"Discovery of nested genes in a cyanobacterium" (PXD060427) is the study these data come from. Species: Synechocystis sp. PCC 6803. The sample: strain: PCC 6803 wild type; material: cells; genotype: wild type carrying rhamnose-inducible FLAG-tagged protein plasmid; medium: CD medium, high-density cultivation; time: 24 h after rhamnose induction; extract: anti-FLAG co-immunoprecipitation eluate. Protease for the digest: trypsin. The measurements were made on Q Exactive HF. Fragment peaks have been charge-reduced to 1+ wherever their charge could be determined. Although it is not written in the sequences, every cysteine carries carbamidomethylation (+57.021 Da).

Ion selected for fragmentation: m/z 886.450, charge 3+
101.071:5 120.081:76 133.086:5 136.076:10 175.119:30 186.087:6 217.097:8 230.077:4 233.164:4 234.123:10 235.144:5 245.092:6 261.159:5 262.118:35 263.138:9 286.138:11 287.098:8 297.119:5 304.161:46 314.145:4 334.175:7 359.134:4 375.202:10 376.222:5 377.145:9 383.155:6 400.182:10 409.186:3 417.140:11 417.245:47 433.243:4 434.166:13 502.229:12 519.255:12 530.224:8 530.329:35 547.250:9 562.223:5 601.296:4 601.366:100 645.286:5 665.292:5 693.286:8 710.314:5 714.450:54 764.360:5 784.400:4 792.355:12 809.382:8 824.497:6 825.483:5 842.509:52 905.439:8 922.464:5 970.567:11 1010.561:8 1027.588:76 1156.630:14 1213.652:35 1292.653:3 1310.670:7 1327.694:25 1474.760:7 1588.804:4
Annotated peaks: y1 = 175.119; y2 = 304.161; y3 = 417.245; y4 = 530.329; y5 = 601.366; y6 = 714.450; y7 = 842.509; y8 = 970.567; y9 = 1027.588; y10 = 1156.630; y11 = 1213.652; y12 = 1327.694; y13 = 1474.760; y14 = 1588.804; b2 = 262.118; b3 = 377.145; b4 = 434.166; b5 = 547.250; b6 = 710.314; b7 = 809.382; b8 = 922.464; y7-H2O = 824.497; y7-NH3 = 825.483; y9-NH3 = 1010.561; y12-NH3 = 1310.670; b2-NH3 = 245.092; b3-H2O = 359.134; b4-NH3 = 417.140; b5-NH3 = 530.224; b6-NH3 = 693.286; b7-NH3 = 792.355; b8-NH3 = 905.439; a2 = 234.123; a5 = 519.255; internal GQ = 186.087; internal ND = 230.077; internal LF-CO = 233.164; internal YV-CO = 235.144; internal LF = 261.159; internal YV = 263.138; internal DGI = 286.138; internal NDG = 287.098; internal GQQ = 314.145; internal GIY = 334.175; internal LFN = 375.202; internal IYV = 376.222; internal NDGI = 400.182; internal FNF = 409.186; internal GIYV = 433.243; Imm-Q = 101.071; Imm-F = 120.081; Imm-Y = 136.076
Hits: {"FNDGIYVLFNFNGEGQQIALIER": "secure"}
PTMs: none
Molecular formula: C122H181N31O36
Calculated mass: 2656.3286 Da
Intensity explained: 93%
Taxon: Synechocystis sp.